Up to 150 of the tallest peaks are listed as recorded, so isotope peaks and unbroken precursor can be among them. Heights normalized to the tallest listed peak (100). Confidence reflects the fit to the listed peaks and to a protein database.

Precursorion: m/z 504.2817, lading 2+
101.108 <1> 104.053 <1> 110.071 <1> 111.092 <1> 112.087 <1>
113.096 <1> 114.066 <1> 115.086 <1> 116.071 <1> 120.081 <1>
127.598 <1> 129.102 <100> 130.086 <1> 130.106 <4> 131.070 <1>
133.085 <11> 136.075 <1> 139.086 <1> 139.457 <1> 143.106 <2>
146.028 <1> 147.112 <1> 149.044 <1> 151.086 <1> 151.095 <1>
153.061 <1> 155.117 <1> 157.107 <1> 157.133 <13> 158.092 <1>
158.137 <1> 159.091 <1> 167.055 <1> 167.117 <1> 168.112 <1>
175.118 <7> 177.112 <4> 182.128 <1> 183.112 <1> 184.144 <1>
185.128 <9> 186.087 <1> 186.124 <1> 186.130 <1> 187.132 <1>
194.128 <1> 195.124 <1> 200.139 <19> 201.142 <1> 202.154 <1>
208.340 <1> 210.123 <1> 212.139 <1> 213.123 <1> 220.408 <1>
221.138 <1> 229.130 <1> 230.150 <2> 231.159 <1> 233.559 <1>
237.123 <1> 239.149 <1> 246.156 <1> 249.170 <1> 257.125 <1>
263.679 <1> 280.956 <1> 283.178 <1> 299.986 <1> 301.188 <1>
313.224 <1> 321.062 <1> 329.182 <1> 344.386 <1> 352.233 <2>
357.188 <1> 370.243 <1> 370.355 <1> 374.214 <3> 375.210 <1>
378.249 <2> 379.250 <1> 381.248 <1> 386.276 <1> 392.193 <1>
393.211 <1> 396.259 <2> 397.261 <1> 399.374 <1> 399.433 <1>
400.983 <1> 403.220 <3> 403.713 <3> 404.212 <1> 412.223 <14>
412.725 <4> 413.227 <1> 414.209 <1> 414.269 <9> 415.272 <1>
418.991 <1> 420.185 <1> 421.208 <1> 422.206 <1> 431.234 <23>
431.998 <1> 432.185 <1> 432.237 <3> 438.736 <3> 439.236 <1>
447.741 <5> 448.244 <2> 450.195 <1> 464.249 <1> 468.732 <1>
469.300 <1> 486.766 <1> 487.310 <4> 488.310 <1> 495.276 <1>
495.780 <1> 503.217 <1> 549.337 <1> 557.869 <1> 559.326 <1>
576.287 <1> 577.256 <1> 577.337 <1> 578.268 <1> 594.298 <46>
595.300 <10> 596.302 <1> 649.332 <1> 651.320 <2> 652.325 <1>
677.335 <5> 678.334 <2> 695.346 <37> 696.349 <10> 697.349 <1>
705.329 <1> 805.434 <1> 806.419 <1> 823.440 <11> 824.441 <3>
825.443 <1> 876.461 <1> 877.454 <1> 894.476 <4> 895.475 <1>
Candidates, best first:
1. LAKTYGGAAR	very likely
Modified residues: none; Calculated mass: 1006.5560 Da; Precursor mass error: -7.1 ppm; Explained intensity: 63%; Bonds covered: 8 of 9; Protein match: Elongation factor Tu (tufA, P0A6N3); Observed mass: 1006.549 Da; Order not fixed by the main ion series: G7-A8
Fragment ions: 175.118: y1 +R, 246.156: y2 +A, 374.214: y4 +GA, 431.234: y5 +G, 594.298: y6 +Y, 695.346: y7 +T, 823.440: y8 +K, 412.223: y8++, 894.476: y9 +A, 447.741: y9++, 185.128: b2 +LA, 313.224: b3 +K, 414.269: b4 +T, 577.337: b5 +Y, 157.107: y1-H2O, 158.092: y1-NH3, 229.130: y2-NH3, 357.188: y4-NH3, 414.209: y5-NH3, 677.335: y7-H2O, 805.434: y8-H2O, 806.419: y8-NH3, 403.220: y8-H2O++, 403.713: y8-NH3++, 876.461: y9-H2O, 877.454: y9-NH3, 438.736: y9-H2O++, 167.117: b2-H2O, 396.259: b4-H2O, 559.326: b5-H2O, 157.133: a2, 386.276: a4, 549.337: a5, 495.276: p-H2O++, 186.087: int. GGA, 200.139: int. AK, 202.154: int. KT-CO, 212.139: int. KT-H2O, 230.150: int. KT, 257.125: int. GGAA, 283.178: int. AKT-H2O, 301.188: int. AKT, 393.211: int. KTY, 464.249: int. AKTY, 101.108: imm. K, 112.087: imm. R-NH3, 136.075: imm. Y, 158.137: a2 isotope, 186.130: b2 isotope, 201.142: int. AK isotope, 397.261: b4-H2O isotope, 404.212: y8-NH3++ isotope, 412.725: y8++ isotope, 413.227: y8++ 2nd isotope, 415.272: b4 isotope, 432.237: y5 isotope, 439.236: y9-H2O++ isotope, 448.244: y9++ isotope, 495.780: p-H2O++ isotope, 595.300: y6 isotope, 596.302: y6 2nd isotope, 678.334: y7-H2O isotope, 696.349: y7 isotope, 697.349: y7 2nd isotope, 824.441: y8 isotope, 825.443: y8 2nd isotope, 895.475: y9 isotope

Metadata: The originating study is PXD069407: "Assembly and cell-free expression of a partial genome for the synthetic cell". Recorded for this sample: material: cell-free expression reaction (PURE system); time: 16 h at 37 °C; extract: tryptic digest. Digestion protease: trypsin. Instrument | Q Exactive.